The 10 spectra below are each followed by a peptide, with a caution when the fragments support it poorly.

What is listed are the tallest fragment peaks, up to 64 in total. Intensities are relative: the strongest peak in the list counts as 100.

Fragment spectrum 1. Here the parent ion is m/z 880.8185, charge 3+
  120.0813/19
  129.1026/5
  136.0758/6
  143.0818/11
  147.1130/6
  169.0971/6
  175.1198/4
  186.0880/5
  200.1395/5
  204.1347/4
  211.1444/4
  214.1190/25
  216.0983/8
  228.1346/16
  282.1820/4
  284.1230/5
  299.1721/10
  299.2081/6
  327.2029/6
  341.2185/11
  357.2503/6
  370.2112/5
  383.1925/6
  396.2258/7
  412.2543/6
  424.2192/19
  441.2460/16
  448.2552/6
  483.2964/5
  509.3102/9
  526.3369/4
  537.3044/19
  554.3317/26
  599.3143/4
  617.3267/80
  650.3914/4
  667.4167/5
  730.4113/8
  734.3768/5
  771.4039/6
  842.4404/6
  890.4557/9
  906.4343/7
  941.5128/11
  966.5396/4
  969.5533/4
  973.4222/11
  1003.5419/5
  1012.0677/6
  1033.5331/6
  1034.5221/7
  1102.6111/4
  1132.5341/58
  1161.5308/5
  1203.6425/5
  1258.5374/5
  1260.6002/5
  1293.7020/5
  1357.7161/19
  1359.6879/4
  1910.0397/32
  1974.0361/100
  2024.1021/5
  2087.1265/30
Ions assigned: [(147.1130, "y1"), (204.1347, "y2"), (617.3267, "y6"), (730.4113, "y7"), (1033.5331, "y10"), (1203.6425, "y12"), (1974.0361, "y20"), (2087.1265, "y21"), (143.0818, "b2"), (214.1190, "b3"), (327.2029, "b4"), (441.2460, "b5"), (554.3317, "b6"), (667.4167, "b7"), (129.1026, "y1-H2O"), (599.3143, "y6-H2O"), (1910.0397, "y20-CH4SO"), (424.2192, "b5-NH3"), (537.3044, "b6-NH3"), (650.3914, "b7-NH3"), (299.2081, "a4"), (526.3369, "a6"), (186.0880, "int QG"), (200.1395, "int LN-CO"), (211.1444, "int IP"), (228.1346, "int LN"), (299.1721, "int ALN"), (341.2185, "int LNI"), (370.2112, "int AALN"), (412.2543, "int ALNI")]
Assignment: AAALNIIPSTTGAAK[Carbamidomethyl]AVGM[Oxidation]VIPSTQGK - speculative

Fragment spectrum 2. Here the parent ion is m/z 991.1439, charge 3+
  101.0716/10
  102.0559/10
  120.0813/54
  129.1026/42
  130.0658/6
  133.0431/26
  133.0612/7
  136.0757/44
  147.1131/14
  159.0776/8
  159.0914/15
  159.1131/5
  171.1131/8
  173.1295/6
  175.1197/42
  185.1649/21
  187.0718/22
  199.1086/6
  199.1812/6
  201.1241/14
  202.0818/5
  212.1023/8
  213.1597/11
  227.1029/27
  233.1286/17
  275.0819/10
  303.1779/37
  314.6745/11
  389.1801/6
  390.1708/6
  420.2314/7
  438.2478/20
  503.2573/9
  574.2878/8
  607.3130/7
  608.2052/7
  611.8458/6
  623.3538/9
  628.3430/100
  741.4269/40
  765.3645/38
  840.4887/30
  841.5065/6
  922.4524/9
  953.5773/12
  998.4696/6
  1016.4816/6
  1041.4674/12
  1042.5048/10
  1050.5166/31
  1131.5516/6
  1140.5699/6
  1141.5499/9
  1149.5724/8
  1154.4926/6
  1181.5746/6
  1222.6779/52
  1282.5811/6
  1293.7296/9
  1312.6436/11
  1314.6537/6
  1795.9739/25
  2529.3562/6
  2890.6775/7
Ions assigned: [(147.1131, "y1"), (438.2478, "y4"), (623.3538, "y6"), (1222.6779, "y11"), (611.8458, "y11++"), (1293.7296, "y12"), (1795.9739, "y16"), (187.0718, "b2"), (608.2052, "b5"), (129.1026, "y1-H2O"), (420.2314, "y4-H2O"), (159.0776, "a2"), (574.2878, "int PEYIA"), (102.0559, "imm(E)"), (120.0813, "imm(F)"), (133.0431, "imm(C(cam))"), (136.0757, "imm(Y)")]
Assignment: DAC[Carbamidomethyl]NFTFC[Carbamidomethyl]GTPEYIAPEFLLGKPHGK picked at isotope +2 - good

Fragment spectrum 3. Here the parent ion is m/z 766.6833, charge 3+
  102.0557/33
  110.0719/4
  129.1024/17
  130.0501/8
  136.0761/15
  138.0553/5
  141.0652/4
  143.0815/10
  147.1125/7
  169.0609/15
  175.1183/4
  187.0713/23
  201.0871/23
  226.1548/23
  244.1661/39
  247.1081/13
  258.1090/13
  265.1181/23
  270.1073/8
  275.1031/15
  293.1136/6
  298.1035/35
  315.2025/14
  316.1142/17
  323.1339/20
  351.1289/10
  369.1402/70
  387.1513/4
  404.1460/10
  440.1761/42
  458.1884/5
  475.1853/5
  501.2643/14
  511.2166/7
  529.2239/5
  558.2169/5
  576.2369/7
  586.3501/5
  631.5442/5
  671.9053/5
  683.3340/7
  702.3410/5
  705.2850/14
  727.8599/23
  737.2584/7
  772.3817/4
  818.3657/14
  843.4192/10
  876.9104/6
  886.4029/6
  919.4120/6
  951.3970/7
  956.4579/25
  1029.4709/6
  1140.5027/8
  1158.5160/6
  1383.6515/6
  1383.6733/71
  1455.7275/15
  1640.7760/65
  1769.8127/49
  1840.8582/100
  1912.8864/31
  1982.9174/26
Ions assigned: [(147.1125, "y1"), (244.1661, "y2"), (315.2025, "y3"), (501.2643, "y5"), (772.3817, "y8"), (843.4192, "y9"), (1029.4709, "y11"), (1158.5160, "y12"), (1383.6733, "y14"), (727.8599, "y15++"), (1640.7760, "y17"), (1769.8127, "y18"), (1840.8582, "y19"), (956.4579, "y20++"), (1982.9174, "y21"), (187.0713, "b2"), (316.1142, "b3"), (387.1513, "b4"), (458.1884, "b5"), (529.2239, "b6"), (1140.5027, "b12"), (129.1024, "y1-H2O"), (226.1548, "y2-H2O"), (683.3340, "y7-H2O"), (169.0609, "b2-H2O"), (298.1035, "b3-H2O"), (369.1402, "b4-H2O"), (440.1761, "b5-H2O"), (511.2166, "b6-H2O"), (102.0557, "a1"), (143.0815, "int AA"), (201.0871, "int EA"), (258.1090, "int GEA")]
Assignment: EGEAAAEGEAPKEGEAAAEGEAPK - firm

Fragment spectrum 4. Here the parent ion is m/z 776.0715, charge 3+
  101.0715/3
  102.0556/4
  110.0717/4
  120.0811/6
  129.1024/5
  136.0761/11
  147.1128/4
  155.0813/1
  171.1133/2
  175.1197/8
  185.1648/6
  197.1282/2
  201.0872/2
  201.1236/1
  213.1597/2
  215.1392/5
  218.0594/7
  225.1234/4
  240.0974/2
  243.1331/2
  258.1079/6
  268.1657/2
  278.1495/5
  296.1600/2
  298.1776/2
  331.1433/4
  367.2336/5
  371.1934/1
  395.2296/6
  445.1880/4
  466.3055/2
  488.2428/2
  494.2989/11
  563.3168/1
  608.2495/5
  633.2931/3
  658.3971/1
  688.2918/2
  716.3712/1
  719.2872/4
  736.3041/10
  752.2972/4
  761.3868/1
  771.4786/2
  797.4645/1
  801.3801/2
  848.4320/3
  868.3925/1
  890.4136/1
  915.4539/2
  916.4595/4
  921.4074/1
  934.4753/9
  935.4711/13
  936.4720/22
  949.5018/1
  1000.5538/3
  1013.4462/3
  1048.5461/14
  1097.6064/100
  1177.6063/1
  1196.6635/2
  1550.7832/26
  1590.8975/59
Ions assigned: [(175.1197, "y1"), (658.3971, "y5"), (771.4786, "y6"), (1000.5538, "y9"), (1097.6064, "y10"), (1196.6635, "y11"), (1590.8975, "y15"), (218.0594, "b2"), (331.1433, "b3"), (445.1880, "b4"), (608.2495, "b5"), (736.3041, "b6"), (719.2872, "b6-NH3"), (1013.4462, "b9-H2O"), (155.0813, "int PG"), (171.1133, "int GI"), (197.1282, "int VP"), (201.1236, "int TV"), (278.1495, "int PPT-H2O"), (296.1600, "int PPT"), (298.1776, "int PTV"), (395.2296, "int PPTV"), (494.2989, "int PPTVV"), (101.0715, "imm(Q)"), (136.0761, "imm(Y)")]
Assignment: C[Carbamidomethyl]GINYQPPTVVPGGDLAK[Carbamidomethyl]VQR - fair

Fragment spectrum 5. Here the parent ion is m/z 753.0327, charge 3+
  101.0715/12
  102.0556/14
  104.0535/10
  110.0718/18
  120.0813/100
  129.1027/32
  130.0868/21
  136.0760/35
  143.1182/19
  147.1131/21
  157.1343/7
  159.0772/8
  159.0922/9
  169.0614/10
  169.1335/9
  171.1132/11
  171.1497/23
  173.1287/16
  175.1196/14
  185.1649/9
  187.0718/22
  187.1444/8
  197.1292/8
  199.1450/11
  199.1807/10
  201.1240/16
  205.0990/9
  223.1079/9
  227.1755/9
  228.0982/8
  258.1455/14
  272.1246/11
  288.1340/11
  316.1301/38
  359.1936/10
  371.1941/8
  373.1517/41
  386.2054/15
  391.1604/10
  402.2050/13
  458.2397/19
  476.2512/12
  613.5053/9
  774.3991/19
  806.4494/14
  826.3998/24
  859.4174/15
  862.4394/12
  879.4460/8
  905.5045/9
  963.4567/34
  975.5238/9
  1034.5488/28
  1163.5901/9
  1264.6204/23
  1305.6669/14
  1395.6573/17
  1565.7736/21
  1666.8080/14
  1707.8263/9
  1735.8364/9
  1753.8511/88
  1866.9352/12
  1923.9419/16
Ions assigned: [(147.1131, "y1"), (826.3998, "y7"), (963.4567, "y8"), (1163.5901, "y10"), (1264.6204, "y11"), (1395.6573, "y12"), (1565.7736, "y14"), (1666.8080, "y15"), (1753.8511, "y16"), (1866.9352, "y17"), (1923.9419, "y18"), (187.0718, "b2"), (391.1604, "b4"), (862.4394, "b9"), (129.1027, "y1-H2O"), (130.0868, "y1-NH3"), (258.1455, "y2-NH3"), (359.1936, "y3-NH3"), (1735.8364, "y16-H2O"), (169.0614, "b2-H2O"), (316.1301, "b3-H2O"), (373.1517, "b4-H2O"), (102.0556, "a1"), (159.0772, "a2"), (143.1182, "int GI-CO"), (171.1132, "int GI"), (173.1287, "int IS-CO"), (201.1240, "int IS"), (205.0990, "int GF"), (101.0715, "imm(Q)"), (104.0535, "imm(M)"), (110.0718, "imm(H)"), (120.0813, "imm(F)"), (136.0760, "imm(Y)")]
Assignment: EGFGISTGLMTTVHS[Formyl]YTATQK - tentative; or EGFGISTGLMTTVHSYT[Formyl]ATQK - speculative; or EGFGISTGLMTTVHSYTAT[Formyl]QK - speculative
The fragments leave the site open.

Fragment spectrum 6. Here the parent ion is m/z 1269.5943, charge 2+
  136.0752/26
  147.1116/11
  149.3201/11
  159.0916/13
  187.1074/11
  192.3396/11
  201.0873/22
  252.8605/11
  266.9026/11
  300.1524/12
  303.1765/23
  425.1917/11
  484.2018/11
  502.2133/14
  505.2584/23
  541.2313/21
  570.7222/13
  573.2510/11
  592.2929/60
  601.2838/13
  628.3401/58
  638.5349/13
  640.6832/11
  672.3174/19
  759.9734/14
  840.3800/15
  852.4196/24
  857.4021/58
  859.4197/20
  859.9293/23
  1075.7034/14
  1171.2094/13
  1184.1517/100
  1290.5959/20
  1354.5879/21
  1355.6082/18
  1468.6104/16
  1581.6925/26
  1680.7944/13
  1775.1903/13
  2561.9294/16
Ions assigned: [(147.1116, "y1"), (505.2584, "y5"), (592.2929, "y6"), (852.4196, "y8"), (1354.5879, "y13"), (1680.7944, "y16"), (201.0873, "b2"), (300.1524, "b3"), (502.2133, "b5"), (601.2838, "b6"), (672.3174, "b7"), (857.4021, "b9"), (1290.5959, "y13-CH4SO"), (484.2018, "b5-H2O"), (840.3800, "b9-NH3")]
Assignment: AEVSDVANAVLNGADC[Carbamidomethyl]VM[Oxidation]LSGETAK picked at isotope +1 - good

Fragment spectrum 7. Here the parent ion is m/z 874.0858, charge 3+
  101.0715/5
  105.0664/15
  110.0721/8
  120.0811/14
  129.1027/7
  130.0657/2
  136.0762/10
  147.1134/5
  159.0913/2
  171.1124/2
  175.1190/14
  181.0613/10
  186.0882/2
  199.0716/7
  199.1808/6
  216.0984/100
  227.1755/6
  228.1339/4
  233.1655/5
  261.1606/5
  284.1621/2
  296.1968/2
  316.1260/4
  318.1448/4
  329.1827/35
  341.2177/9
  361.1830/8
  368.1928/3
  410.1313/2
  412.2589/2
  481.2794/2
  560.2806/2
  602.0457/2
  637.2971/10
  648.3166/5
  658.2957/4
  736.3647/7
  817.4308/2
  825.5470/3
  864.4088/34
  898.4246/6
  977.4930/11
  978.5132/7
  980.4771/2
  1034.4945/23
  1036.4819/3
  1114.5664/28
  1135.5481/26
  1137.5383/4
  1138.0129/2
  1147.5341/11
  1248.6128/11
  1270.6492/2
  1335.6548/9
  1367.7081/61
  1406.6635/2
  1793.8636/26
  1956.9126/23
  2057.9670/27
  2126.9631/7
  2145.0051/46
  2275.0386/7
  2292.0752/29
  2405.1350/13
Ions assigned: [(175.1190, "y1"), (361.1830, "y3"), (637.2971, "y5"), (736.3647, "y6"), (977.4930, "y8"), (1114.5664, "y9"), (1270.6492, "y11"), (1367.7081, "y12"), (1793.8636, "y16"), (1956.9126, "y17"), (2057.9670, "y18"), (2145.0051, "y19"), (2292.0752, "y20"), (2405.1350, "y21"), (216.0984, "b2"), (329.1827, "b3"), (2275.0386, "y20-NH3"), (1137.5383, "y20-H2O++"), (1138.0129, "y20-NH3++"), (199.0716, "b2-NH3"), (228.1339, "int QV"), (233.1655, "int IF-CO"), (261.1606, "int IF"), (341.2177, "int IQV"), (101.0715, "imm(Q)"), (110.0721, "imm(H)"), (120.0811, "imm(F)"), (136.0762, "imm(Y)")]
Assignment: SQIFSTYSD[Dehydrated]NQPGVHIQVFEGER - fair; or SQIFSTYS[Dehydrated]DNQPGVHIQVFEGER - speculative
The fragments leave the site open.

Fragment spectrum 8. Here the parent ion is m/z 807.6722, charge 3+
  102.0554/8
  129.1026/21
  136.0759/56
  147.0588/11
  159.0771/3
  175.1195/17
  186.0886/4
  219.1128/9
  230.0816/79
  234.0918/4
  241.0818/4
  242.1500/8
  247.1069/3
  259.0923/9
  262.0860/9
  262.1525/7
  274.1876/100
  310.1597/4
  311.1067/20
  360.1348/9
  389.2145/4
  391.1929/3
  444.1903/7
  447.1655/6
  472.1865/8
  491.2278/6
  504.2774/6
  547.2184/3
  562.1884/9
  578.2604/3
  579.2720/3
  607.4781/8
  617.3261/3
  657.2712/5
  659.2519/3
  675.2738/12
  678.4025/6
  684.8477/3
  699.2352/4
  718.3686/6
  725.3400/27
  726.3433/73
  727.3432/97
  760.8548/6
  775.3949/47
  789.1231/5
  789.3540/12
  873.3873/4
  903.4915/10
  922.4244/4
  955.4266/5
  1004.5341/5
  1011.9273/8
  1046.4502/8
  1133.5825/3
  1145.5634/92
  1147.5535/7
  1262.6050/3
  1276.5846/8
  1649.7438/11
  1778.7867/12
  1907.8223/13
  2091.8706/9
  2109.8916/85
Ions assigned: [(175.1195, "y1"), (274.1876, "y2"), (389.2145, "y3"), (617.3261, "y5"), (718.3686, "y6"), (775.3949, "y7"), (903.4915, "y8"), (1004.5341, "y9"), (1133.5825, "y10"), (1262.6050, "y11"), (760.8548, "y13++"), (1649.7438, "y14"), (1778.7867, "y15"), (1907.8223, "y16"), (1011.9273, "y17++"), (2109.8916, "y18"), (311.1067, "b2"), (2091.8706, "y18-H2O"), (1046.4502, "y18-H2O++"), (247.1069, "b2-CH4SO"), (159.0771, "int GT"), (241.0818, "int EE-H2O"), (259.0923, "int EE"), (102.0554, "imm(E)"), (136.0759, "imm(Y)")]
Assignment: YM[Oxidation]SDEEEEEEETKGTEVDVR picked at isotope +1 - firm

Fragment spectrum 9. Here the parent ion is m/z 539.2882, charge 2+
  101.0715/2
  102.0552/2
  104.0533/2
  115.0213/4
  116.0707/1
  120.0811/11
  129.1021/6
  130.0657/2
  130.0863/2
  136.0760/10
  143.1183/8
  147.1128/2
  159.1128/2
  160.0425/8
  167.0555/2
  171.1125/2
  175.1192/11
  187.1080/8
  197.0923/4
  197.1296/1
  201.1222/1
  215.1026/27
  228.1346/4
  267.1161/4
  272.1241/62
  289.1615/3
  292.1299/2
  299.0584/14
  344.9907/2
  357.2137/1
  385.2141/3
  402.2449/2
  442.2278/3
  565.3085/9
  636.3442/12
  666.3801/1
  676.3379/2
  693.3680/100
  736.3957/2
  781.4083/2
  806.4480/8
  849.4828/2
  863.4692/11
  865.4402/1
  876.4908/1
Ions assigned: [(175.1192, "y1"), (289.1615, "y2"), (402.2449, "y3"), (565.3085, "y4"), (636.3442, "y5"), (693.3680, "y6"), (806.4480, "y7"), (863.4692, "y8"), (215.1026, "b2"), (272.1241, "b3"), (442.2278, "b5"), (676.3379, "b7"), (197.0923, "b2-H2O"), (187.1080, "a2"), (143.1183, "int GI-CO"), (171.1125, "int GI"), (228.1346, "int LN"), (292.1299, "int GAY"), (136.0760, "imm(Y)")]
Assignment: [Formyl]-SVGIGAYLNR - fair; or S[Formyl]VGIGAYLNR - speculative
The fragments leave the site open.

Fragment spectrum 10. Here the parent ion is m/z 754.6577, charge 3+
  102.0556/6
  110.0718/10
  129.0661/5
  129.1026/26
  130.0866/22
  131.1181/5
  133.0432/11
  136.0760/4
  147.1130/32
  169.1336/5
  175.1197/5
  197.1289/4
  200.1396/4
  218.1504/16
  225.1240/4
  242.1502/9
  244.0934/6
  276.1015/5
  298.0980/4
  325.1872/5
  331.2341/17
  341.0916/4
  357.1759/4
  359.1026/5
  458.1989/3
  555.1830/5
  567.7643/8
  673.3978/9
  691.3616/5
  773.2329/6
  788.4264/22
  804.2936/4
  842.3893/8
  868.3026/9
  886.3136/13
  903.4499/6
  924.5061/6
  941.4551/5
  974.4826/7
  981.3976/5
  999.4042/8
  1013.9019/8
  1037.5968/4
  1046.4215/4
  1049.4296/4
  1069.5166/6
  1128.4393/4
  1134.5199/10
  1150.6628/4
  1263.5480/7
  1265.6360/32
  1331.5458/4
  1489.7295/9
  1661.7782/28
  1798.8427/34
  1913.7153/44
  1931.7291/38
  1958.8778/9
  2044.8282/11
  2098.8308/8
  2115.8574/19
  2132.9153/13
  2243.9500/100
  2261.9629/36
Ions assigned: [(147.1130, "y1"), (218.1504, "y2"), (331.2341, "y3"), (673.3978, "y6"), (788.4264, "y7"), (903.4499, "y8"), (974.4826, "y9"), (1134.5199, "y10"), (567.7643, "y10++"), (1263.5480, "y11"), (1489.7295, "y13"), (1661.7782, "y15"), (1798.8427, "y16"), (1958.8778, "y17"), (2132.9153, "y18"), (773.2329, "b6"), (886.3136, "b7"), (999.4042, "b8"), (1128.4393, "b9"), (1931.7291, "b16"), (2044.8282, "b17"), (2115.8574, "b18"), (129.1026, "y1-H2O"), (130.0866, "y1-NH3"), (200.1396, "y2-H2O"), (868.3026, "b7-H2O"), (981.3976, "b8-H2O"), (1913.7153, "b16-H2O"), (1013.9019, "b17-H2O++"), (2098.8308, "b18-NH3"), (1049.4296, "b18-H2O++"), (102.0556, "a1"), (276.1015, "a2"), (2261.9629, "precursor"), (298.0980, "int C[Carbamidomethyl]H"), (458.1989, "int ADDR"), (110.0718, "imm(H)"), (133.0432, "imm(C(cam))")]
Assignment: EC[Propionamide]C[Carbamidomethyl]HGDLLEC[Carbamidomethyl]ADDRADLAK - good

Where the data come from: The analysed material came from Trypanosoma brucei. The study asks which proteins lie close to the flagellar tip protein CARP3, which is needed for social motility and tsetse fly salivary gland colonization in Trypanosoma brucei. Digestion protease: trypsin. Measurements were performed with Q Exactive as the instrument. Where isotope peaks gave a fragment's charge, it was converted to its singly charged m/z.